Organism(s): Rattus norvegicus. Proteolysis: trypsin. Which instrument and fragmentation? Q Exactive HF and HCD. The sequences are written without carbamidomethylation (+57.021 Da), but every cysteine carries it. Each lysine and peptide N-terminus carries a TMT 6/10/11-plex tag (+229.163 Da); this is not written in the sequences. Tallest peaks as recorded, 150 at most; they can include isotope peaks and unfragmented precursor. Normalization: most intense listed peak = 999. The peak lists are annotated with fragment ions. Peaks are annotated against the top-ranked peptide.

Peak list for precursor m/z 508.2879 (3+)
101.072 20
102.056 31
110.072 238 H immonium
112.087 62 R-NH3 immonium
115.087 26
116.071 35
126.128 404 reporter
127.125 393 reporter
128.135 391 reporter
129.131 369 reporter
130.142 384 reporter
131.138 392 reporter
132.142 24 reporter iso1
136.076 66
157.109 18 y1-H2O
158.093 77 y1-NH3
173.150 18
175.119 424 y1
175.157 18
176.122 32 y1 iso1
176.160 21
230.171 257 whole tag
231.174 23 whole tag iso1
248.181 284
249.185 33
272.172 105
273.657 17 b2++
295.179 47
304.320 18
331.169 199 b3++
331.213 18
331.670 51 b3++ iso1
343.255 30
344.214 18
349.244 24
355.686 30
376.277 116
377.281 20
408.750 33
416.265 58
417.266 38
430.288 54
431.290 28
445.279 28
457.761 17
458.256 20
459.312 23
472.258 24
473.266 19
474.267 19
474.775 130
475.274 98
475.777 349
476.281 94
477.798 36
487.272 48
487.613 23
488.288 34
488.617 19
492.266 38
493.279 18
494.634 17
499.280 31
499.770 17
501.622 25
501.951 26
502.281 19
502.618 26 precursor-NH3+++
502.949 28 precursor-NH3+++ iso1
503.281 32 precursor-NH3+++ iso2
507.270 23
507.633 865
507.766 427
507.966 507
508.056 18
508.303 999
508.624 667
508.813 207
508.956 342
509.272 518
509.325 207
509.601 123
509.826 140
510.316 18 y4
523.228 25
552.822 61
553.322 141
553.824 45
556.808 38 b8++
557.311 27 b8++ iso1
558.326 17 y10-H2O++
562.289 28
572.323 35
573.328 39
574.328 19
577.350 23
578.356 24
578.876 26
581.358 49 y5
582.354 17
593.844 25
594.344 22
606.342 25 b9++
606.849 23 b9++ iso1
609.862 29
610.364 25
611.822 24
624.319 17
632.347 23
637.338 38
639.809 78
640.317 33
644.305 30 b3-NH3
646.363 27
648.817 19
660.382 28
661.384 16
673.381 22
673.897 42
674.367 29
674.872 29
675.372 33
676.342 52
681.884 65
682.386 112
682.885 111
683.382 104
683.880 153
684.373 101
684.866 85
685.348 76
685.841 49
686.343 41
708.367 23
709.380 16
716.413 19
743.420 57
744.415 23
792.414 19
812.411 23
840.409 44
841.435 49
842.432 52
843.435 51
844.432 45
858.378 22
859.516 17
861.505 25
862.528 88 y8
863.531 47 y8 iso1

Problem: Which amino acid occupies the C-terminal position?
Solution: Arginine (R).

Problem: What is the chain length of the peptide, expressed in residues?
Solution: 11 residues.

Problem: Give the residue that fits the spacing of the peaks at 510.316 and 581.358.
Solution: The spacing of 71.042 matches alanine (A), whose residue mass is 71.037.

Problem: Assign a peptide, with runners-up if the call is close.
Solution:
- CRDPALAVVHR | 99%

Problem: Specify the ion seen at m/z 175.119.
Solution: The peak at m/z 175.119 belongs to y1, i.e. the last residue (R), charge 1+.

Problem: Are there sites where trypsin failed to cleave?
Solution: It contains 1, located after R2.

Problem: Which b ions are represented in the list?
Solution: b2, b3, b8 and b9.

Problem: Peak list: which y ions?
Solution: y1, y4, y5 and y8.